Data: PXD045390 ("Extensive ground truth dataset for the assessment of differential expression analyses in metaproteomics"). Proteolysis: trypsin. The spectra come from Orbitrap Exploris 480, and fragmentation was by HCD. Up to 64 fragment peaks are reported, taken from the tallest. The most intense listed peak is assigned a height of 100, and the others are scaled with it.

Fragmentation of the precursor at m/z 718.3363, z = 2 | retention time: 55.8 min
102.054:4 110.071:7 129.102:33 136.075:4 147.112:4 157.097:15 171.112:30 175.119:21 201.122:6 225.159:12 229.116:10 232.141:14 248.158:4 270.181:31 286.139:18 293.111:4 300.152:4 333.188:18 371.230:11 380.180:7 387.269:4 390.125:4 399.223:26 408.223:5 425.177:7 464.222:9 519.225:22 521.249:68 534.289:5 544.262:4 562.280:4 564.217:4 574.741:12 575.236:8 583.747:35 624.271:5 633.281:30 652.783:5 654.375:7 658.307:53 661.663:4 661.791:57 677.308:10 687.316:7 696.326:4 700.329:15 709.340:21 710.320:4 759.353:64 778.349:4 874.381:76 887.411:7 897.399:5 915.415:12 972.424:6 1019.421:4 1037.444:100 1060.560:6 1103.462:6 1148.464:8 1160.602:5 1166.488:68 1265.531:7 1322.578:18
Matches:
- IGVEYDTHGMTGR - high, 99%
Error: +1.3 ppm | Explained intensity: 84% | Bonds covered: 12 of 12 | Measured neutral mass: 1434.658 Da | Stretches of unproven order: none
Annotation: {"y9": 1037.444, "y8": 874.381, "y5": 521.249, "y10": 1166.488, "y7": 759.353, "y12^2+": 661.791, "y6": 658.307, "y10^2+": 583.747, "int(GV-CO)": 129.102, "b3": 270.181, "y11^2+": 633.281, "b2": 171.112, "b4": 399.223, "y9^2+": 519.225, "y1": 175.119, "y3": 333.188, "int(GVE)": 286.139, "y12": 1322.578, "int(GV)": 157.097, "y2": 232.141, "y10-H2O^2+": 574.741, "b8": 915.415, "a4": 371.230, "b6": 677.308, "int(VE)": 229.116, "y4": 464.222, "y10-NH3^2+": 575.236, "y7^2+": 380.180, "H immonium": 110.071, "int(VE-CO)": 201.122, "y11-H2O^2+": 624.271, "y12-H2O^2+": 652.783, "a5": 534.289, "Y immonium": 136.075, "E immonium": 102.054, "int(EY)": 293.111, "b5": 562.280}